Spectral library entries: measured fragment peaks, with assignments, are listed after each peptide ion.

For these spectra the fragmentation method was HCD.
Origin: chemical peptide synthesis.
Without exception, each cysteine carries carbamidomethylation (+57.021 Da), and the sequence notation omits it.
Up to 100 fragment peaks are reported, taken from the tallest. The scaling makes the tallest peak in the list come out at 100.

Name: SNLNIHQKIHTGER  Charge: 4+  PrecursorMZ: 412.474
110.071	2	immonium H
115.050	3	?
129.065	1	?
129.102	4	?
136.075	2	?
147.112	1	?
157.061	7	?
167.045	2	?
174.087	3	a2
175.119	4	y1
185.056	5	b2-NH3
200.140	3	internal-NL-CO
202.082	15	b2
228.134	3	internal-NL
231.619	2	y4 2+
270.141	2	?
300.147	3	y5 2+
361.183	3	y3
367.162	2	?
369.201	7	y9 3+
384.714	2	?
386.192	2	?
386.869	2	?
387.212	3	?
388.545	2	?
391.865	2	?
394.209	1	?
395.207	2	b7-H2O 2+
396.959	2	?
397.212	3	?
397.874	2	?
399.213	3	?
399.460	6	?
400.891	3	?
402.546	2	?
403.205	4	?
403.715	17	?
403.964	22	?
406.219	6	?
406.547	7	?
406.900	19	?
407.225	8	?
407.527	2	?
407.713	2	?
407.972	8	p-H2O 4+
408.218	64	p-NH3 4+
408.468	53	p-NH3 4+ M+1
420.738	1	y7 2+
433.562	2	?
438.905	1	?
439.235	5	?
444.910	23	y11 3+
448.239	3	?
448.567	2	?
460.601	2	?
462.231	5	y4
466.602	2	?
469.922	1	?
475.760	2	y8-H2O 2+
476.258	3	y8-NH3 2+
476.601	8	?
476.934	10	?
481.761	2	?
482.604	100	y12 3+
484.769	5	y8 2+
485.932	8	?
492.789	2	?
495.604	2	?
503.268	2	?
503.596	2	?
505.749	2	?
506.259	1	?
508.941	7	?
509.270	18	?
512.621	3	?
513.781	3	?
514.617	2	?
514.943	47	?
518.277	2	?
518.612	3	?
519.784	3	?
520.619	30	y13 3+
524.276	19	?
526.252	3	?
526.768	3	?
527.284	7	?
531.274	1	?
532.775	2	?
539.809	2	?
541.295	2	?
541.745	4	?
553.298	10	y9 2+
561.780	2	?
583.314	2	?
592.331	3	?
599.293	3	y5
609.839	4	y10 2+
611.322	2	?
666.860	4	y11 2+
699.397	4	?
Estimated confidence: firm, 99%

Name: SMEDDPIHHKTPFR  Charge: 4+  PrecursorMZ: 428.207
110.071	4	immonium H
120.081	5	immonium F
129.066	3	?
129.102	10	?
133.043	2	?
136.076	4	?
141.102	2	?
143.082	49	?
147.113	3	?
171.076	3	?
175.119	5	y1
183.149	3	?
189.087	4	?
191.085	43	a2
199.071	3	?
210.124	7	y3 2+
217.082	4	?
219.080	11	b2
227.066	4	?
233.095	3	?
240.098	3	?
245.077	2	?
246.127	3	?
251.642	2	y4-H2O 2+
261.090	3	?
275.125	2	?
307.142	2	?
307.182	4	?
321.140	2	?
322.187	2	y2
324.695	2	y5 2+
342.093	3	internal-EDD-H2O
357.705	3	?
360.104	3	internal-EDD
368.903	4	?
372.214	6	?
378.217	32	y9 3+
381.180	3	?
383.103	2	?
393.225	10	y6 2+
393.880	4	?
400.128	3	?
403.220	2	internal-HHK
403.888	9	?
404.222	13	?
406.537	3	?
410.208	5	?
410.556	2	?
416.205	2	?
416.560	7	y10 3+
419.240	29	y3
439.146	3	?
448.899	2	?
452.749	2	y7-H2O 2+
454.901	6	y11 3+
458.262	7	?
461.754	23	y7 2+
477.280	5	?
477.725	11	?
477.766	3	?
478.915	2	?
479.245	3	?
484.918	5	?
485.909	17	?
486.731	2	?
491.913	100	?
497.916	14	y12 3+
502.278	3	y4-H2O
506.277	8	?
510.237	2	?
518.297	6	y8 2+
519.241	2	?
520.288	11	y4
528.249	15	?
534.793	23	?
537.253	4	?
539.793	10	?
541.596	5	y13 3+
556.801	15	?
561.792	2	?
566.822	33	y9 2+
578.176	2	b5
590.316	11	?
592.822	2	?
594.294	2	?
599.316	2	?
605.328	3	?
608.784	2	?
624.336	13	y10 2+
626.424	2	?
627.427	5	?
641.271	7	?
641.332	2	?
646.860	2	?
648.383	6	y5
681.849	14	y11 2+
689.290	3	?
737.365	2	y12-H2O 2+
746.370	6	y12 2+
785.442	4	y6
Estimated confidence: firm, 99%

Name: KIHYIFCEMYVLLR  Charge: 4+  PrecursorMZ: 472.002
102.055	2	immonium E
104.053	3	immonium M
120.081	6	immonium F
129.102	4	?
133.043	2	immonium C(cam)
136.076	48	immonium Y
173.128	9	?
175.119	7	y1
185.165	5	internal-VL-CO
199.180	10	internal-LL-CO
201.123	10	?
201.147	4	y3 2+
213.160	4	internal-VL
227.175	65	internal-LL
229.118	2	?
233.165	2	internal-IF-CO
235.144	5	internal-YV-CO
243.115	2	?
245.186	100	?
250.682	7	y4 2+
261.160	2	internal-IF
263.139	2	internal-YV
276.092	3	?
288.203	22	y2
290.082	2	internal-CE
295.238	7	?
308.108	2	internal-FC
310.877	2	?
314.205	2	?
322.097	3	?
332.214	8	y5 2+
340.259	65	?
358.269	5	?
358.911	2	?
364.516	4	b8 3+
366.249	2	?
372.210	5	?
376.860	2	?
379.244	2	b3
394.093	4	?
401.224	2	?
401.287	70	y3
401.736	2	b6 2+
410.246	2	?
425.349	2	?
430.734	2	?
431.567	2	?
437.151	2	internal-FCE
453.342	4	?
465.576	2	?
466.985	2	?
467.753	2	?
474.268	5	?
481.750	16	b7 2+
500.356	61	y4
500.767	10	?
531.259	3	?
532.276	6	?
537.760	3	b8-NH3 2+
545.283	2	?
546.271	97	b8 2+
550.341	2	?
560.802	3	?
568.349	2	?
573.793	8	?
580.343	2	?
587.348	2	?
588.337	2	?
590.351	2	?
596.315	2	?
596.823	2	?
597.791	8	?
601.845	2	?
602.364	7	?
602.782	4	b9-H2O 2+
611.313	2	?
611.791	71	b9 2+
628.301	2	?
630.323	6	?
637.291	2	?
641.879	2	?
655.387	2	b5
660.388	2	?
663.419	49	y5
670.817	2	?
679.325	9	?
684.822	2	?
693.321	37	b10 2+
693.456	2	?
700.445	2	?
714.403	2	?
742.862	8	b11 2+
743.406	16	?
794.453	3	y6
802.453	3	b6
827.485	2	?
1091.546	8	b8
1125.551	2	?
1222.563	4	b9
1223.583	3	?
Estimated confidence: firm, 99%